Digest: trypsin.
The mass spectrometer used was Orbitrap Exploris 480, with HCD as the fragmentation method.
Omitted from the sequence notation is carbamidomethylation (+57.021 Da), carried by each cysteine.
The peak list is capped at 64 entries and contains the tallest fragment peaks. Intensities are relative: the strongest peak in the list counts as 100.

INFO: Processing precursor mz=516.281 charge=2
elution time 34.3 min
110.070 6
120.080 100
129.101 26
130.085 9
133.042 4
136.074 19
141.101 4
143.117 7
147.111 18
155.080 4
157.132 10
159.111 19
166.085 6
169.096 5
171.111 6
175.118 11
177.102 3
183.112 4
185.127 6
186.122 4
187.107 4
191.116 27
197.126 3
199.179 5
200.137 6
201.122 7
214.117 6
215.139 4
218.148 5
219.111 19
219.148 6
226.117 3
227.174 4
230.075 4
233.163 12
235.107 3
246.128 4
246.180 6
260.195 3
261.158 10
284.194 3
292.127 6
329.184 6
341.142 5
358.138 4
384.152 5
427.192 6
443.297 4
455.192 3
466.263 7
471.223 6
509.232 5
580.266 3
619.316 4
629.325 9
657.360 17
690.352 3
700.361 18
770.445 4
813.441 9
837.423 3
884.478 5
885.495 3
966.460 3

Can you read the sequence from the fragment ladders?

The precursor m/z of 516.281 at charge 2+ translates to a neutral mass of 1030.547 Da.

The y-ion series, read from the C-terminus, with a start of 19.018 (water plus a proton):
y1 147.111: +128.093 = K
y2 246.180: +99.069 = V
y4 466.263: +220.083 = tentatively G + Y, order unknown
y5 629.325: +163.062 = Y
y6 700.361: +71.036 = A
y7 813.441: +113.080 = L/I
y8 884.478: +71.037 = A
From: last y ion; to: whole peptide (MH+); difference: 147.08 = F

Combined: FALAY[220.083]VK. These steps give only the mass of each gap. Each L may be isoleucine.

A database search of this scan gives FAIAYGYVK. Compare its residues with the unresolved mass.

220.083 Da is GY, whose residues add up to 220.085.
The whole peptide comes to 1030.549 Da, against 1030.547 measured.

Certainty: 99%
Interpreted peaks:
- 147.111: y1
- 246.180: y2
- 466.263: y4
- 629.325: y5
- 700.361: y6
- 813.441: y7
- 884.478: y8
- 219.111: b2
- 129.101: y1-H2O
- 130.085: y1-NH3
- 191.116: a2
- 157.132: internal AI-CO
- 185.127: internal AI
- 235.107: internal AY
- 292.127: internal AYG
- 384.152: internal YGY
- 455.192: internal AYGY
- 120.080: imm F
- 136.074: imm Y